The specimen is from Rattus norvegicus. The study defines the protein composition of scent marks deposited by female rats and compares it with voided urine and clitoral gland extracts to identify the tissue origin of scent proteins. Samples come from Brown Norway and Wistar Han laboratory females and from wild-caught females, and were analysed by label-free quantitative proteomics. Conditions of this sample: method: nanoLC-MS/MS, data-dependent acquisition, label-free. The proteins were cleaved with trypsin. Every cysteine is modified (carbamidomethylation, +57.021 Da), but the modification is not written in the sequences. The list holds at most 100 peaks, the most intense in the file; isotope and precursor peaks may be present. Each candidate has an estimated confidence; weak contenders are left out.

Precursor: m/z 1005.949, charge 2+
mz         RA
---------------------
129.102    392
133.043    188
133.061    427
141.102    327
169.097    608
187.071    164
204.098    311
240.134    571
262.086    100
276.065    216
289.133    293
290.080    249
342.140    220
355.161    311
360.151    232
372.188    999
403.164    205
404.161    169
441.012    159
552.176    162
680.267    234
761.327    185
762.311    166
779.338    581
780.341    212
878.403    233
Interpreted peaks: 133.061 -> y1 +N, 204.098 -> y2 +A, 372.188 -> y4 +PA, 360.151 -> b4, 762.311 -> b7 +CEL, 187.071 -> y2-NH3, 355.161 -> y4-NH3, 342.140 -> b4-H2O, 240.134 -> PAA internal, 403.164 -> CEL internal, 404.161 -> DCK internal, 552.176 -> FEDC internal, 133.043 -> immonium C(cam)
Peptide call: GSNTCELVFEDCKVPAAN (0.90)
Formula: C83H131N23O31S2 | Theoretical neutral mass: 2009.8823 Da | Intensity explained: 52% | Cleavages seen: 5 of 17 | Protein: Isovaleryl-CoA dehydrogenase, mitochondrial (Ivd, P12007) | Termini: one end was not made by the enzyme